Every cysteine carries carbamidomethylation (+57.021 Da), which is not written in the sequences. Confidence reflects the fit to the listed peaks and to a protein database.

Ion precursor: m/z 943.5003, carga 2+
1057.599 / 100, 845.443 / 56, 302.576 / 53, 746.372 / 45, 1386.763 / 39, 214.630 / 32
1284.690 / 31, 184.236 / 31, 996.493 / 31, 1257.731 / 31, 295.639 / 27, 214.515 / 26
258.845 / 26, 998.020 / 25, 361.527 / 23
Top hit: EQLEETVLVVQNTVER [0.90]
Modified residues: none
Elemental formula: C80H136N22O30
Protein: IMP-specific 5'-nucleotidase 1 (ASPBRDRAFT_210144, A0A1L9U987)
Neutral mass: 1884.986 Da
Marked peaks: 746.372 is y6+ | 845.443 is y7+ | 1057.599 is y9+ | 1257.731 is y11+ | 1386.763 is y12+

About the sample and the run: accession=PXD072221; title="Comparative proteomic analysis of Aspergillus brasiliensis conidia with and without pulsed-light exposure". The sample comes from Aspergillus brasiliensis CBS 101740. Conditions of this sample: strain: CBS 101740; material: conidia; treatment: pulsed light; dose: 1.24 J/cm2. Enzyme used for proteolysis: trypsin. Acquired on Q Exactive HF.